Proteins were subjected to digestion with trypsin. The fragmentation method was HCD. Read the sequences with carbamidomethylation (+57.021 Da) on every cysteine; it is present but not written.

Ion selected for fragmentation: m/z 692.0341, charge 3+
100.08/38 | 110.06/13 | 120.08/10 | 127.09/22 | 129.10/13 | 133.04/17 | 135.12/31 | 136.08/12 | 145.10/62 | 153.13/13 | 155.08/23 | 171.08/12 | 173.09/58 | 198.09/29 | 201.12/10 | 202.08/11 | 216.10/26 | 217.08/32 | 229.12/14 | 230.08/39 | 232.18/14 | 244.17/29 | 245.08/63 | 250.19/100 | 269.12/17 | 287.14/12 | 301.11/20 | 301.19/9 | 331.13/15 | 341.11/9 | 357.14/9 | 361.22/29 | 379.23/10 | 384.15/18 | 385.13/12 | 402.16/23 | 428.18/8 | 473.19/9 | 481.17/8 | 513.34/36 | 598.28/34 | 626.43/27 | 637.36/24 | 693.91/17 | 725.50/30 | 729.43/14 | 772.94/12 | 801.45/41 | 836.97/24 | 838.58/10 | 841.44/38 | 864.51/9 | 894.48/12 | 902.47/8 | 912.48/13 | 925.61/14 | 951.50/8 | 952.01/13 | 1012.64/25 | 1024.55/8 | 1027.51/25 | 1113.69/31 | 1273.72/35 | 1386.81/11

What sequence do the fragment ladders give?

The uncharged mass of the precursor at m/z 692.0341 (3+) is 2073.080 Da.

y ladder from the C-terminus, baseline water + proton = 19.018:
y1 153.13: +134.11 = K(+6.02)
y2 250.19: +97.06 = P
y3 379.23: +129.04 = E
y4 513.34: +134.11 = K(+6.02)
y5 626.43: +113.09 = L/I
y6 725.50: +99.07 = V
y7 838.58: +113.08 = L/I
y8 925.61: +87.03 = S
y9 1012.64: +87.03 = S
y10 1113.69: +101.05 = T
y11 1273.72: +160.03 = C(+57.02)
y12 1386.81: +113.09 = L/I
Beyond the last y ion, up to the whole peptide (MH+): 687.28 = a gap, left open

b series | from N-terminus | start H+ (1.007):
b2 173.09: +172.08 = possibly A + T
b3 287.14: +114.05 = N
b4 402.16: +115.02 = D

The complement of y 1386.81 lies 286.13 from b 402.16: a gap, left open

Partial sequence: [172.08]ND[286.13]LCTSSLVLK[+6.0201]EPK[+6.0201]. L stands for leucine or isoleucine, which have the same mass.

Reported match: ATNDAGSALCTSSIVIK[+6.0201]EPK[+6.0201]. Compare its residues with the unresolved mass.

Gap 172.08 -> AT (172.085)
Gap 286.13 -> AGSA (286.128)
Its calculated mass is 2073.081 Da, and the precursor gives 2073.080.

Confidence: very high, 99%
Peak assignments: imm C(cam) 133.04; y(1)-H2O+ 135.12; a(2)+ 145.10; y(1)+ 153.13; b(2)-H2O+ 155.08; b(2)+ 173.09; internal TN-H2O 198.09; internal SI 201.12; internal ND-CO 202.08; internal TN 216.10; internal ND 230.08; y(2)-H2O+ 232.18; y(2)+ 250.19; b(3)-H2O+ 269.12; b(3)+ 287.14; internal NDA 301.11; internal TND 331.13; y(3)-H2O+ 361.22; y(3)+ 379.23; b(4)-H2O+ 384.15; b(4)-NH3+ 385.13; b(4)+ 402.16; y(4)+ 513.34; y(5)+ 626.43; y(11)++ 637.36; y(12)++ 693.91; y(6)+ 725.50; y(13)++ 729.43; y(14)++ 772.94; y(15)++ 801.45; y(16)++ 836.97; y(7)+ 838.58; y(17)++ 894.48; y(8)+ 925.61; y(18)++ 951.50; y(18)++ isotope 952.01; y(9)+ 1012.64; y(10)+ 1113.69; y(11)+ 1273.72; y(12)+ 1386.81